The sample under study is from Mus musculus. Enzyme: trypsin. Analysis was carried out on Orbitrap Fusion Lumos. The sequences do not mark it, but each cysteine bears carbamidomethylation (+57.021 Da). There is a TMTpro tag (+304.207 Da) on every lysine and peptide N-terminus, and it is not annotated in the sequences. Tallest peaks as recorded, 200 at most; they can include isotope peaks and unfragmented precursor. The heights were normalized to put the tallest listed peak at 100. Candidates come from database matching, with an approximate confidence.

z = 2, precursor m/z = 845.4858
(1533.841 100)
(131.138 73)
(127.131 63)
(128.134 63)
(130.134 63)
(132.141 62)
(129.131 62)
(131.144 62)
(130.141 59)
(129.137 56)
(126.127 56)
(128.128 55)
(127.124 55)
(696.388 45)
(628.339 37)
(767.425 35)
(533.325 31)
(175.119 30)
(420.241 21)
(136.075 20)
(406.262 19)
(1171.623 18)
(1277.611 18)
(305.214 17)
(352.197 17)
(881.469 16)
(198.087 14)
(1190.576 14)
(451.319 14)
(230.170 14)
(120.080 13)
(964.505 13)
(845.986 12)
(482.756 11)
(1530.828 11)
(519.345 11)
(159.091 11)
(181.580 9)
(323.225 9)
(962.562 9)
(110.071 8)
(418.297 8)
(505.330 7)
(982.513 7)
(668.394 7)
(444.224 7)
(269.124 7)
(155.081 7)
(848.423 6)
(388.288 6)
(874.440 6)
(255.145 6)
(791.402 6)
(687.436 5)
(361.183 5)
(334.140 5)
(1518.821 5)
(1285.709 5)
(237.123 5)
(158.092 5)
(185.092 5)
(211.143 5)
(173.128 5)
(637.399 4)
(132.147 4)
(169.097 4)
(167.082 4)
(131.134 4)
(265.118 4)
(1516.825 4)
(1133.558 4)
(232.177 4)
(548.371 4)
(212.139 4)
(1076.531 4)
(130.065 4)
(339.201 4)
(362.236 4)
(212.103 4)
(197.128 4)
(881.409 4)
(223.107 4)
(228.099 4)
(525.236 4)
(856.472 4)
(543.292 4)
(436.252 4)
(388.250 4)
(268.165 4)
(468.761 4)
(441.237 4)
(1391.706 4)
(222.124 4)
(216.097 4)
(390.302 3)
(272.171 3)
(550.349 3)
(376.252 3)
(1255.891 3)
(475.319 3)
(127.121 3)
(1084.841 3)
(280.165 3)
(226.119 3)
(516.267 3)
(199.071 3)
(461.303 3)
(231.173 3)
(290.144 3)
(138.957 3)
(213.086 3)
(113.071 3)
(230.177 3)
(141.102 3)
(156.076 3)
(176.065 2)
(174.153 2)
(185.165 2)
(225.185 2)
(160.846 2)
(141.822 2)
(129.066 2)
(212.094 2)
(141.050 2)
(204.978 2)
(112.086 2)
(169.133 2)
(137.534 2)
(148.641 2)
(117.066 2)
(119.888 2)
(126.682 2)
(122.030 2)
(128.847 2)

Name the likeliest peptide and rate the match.
TLPAFQVPYPPR - near certain, 99%

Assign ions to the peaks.
Imm-R-NH3 112.086
Imm-F 120.080
reporter 126.127
reporter 127.121
reporter 127.124
reporter 127.131
reporter 128.128
reporter 128.134
reporter 129.131
reporter 129.137
reporter 130.134
reporter 130.141
reporter 131.134
reporter 131.138
reporter 131.144
reporter 132.141
reporter 132.147
Imm-Y 136.075
y1-NH3 158.092
y1 175.119
y2-NH3 255.145
y2 272.171
cleaved tag 305.214
y3-NH3 352.197
b1 406.262
b2 519.345
b4 687.436
y7 856.472
b6 962.562
y10 1171.623
Further peaks fit a co-eluting peptide: DLYANTVLSGGTTM[Oxidation]YPGIADR [z=3] - y2 290.144, y3 361.183, b2 533.325, y6 628.339, b3 696.388, b4 767.425, y7 791.402, b5 881.469, b6 982.513